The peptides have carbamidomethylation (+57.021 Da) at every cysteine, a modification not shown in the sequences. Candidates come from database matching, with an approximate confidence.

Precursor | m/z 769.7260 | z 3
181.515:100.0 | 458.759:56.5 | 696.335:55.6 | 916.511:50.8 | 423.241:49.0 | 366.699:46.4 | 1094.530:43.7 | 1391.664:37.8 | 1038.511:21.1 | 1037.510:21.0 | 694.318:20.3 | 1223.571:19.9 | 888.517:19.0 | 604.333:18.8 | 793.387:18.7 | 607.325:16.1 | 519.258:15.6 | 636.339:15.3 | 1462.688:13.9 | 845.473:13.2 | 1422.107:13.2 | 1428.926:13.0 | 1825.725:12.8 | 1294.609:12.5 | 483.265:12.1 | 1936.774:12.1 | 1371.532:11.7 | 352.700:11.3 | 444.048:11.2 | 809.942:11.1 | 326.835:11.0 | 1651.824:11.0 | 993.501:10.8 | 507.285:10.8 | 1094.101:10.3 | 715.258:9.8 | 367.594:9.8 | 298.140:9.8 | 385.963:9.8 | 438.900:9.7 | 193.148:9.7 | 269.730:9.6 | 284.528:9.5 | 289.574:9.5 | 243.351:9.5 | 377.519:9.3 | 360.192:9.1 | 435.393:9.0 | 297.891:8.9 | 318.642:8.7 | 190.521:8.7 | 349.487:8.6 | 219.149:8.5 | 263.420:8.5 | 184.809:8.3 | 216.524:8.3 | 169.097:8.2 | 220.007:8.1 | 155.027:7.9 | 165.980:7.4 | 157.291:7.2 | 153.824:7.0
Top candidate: VRPNHQLAPAEGPFVDATTMR - near certain, 99%
Elemental formula: C100H159N31O30S | Explained intensity: 54% | Bonds covered: 10 of 20 | Source protein: Uncharacterized protein (CHLRE_06g278194v5, A8J907) | Position in protein: 121-141 | Residues the ladder does not order: V1-H5, P13-F14, D16-R21
Annotation: y6 at 694.318, y7 at 793.387, y9 at 1037.510, y9^2+ at 519.258, y10 at 1094.530, y11 at 1223.571, y12 at 1294.609, y13 at 1391.664, y13^2+ at 696.335, y14 at 1462.688, b5 at 604.333, b6^2+ at 366.699, b7 at 845.473, b7^2+ at 423.241, b8 at 916.511, b8^2+ at 458.759, b9^2+ at 507.285, b11^2+ at 607.325, a8 at 888.517, int(AP) at 169.097, int(PAE) at 298.140, y9 isotope at 1038.511

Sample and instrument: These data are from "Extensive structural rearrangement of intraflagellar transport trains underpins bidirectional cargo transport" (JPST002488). The sample material stems from Chlamydomonas reinhardtii. The sample: strain: CC-4422 (dhc1b-3, mt+); genotype: dhc1b-3 temperature-sensitive dynein-2 heavy chain mutant; material: cilia; treatment: 34 °C for 10 hours, in situ DSSO cross-linking; medium: Tris-acetate-phosphate (TAP); extract: DSSO cross-linked peptides, size exclusion chromatography fraction; fraction: SEC C4. Proteolytic enzyme: trypsin. The peptides were measured on Orbitrap Eclipse.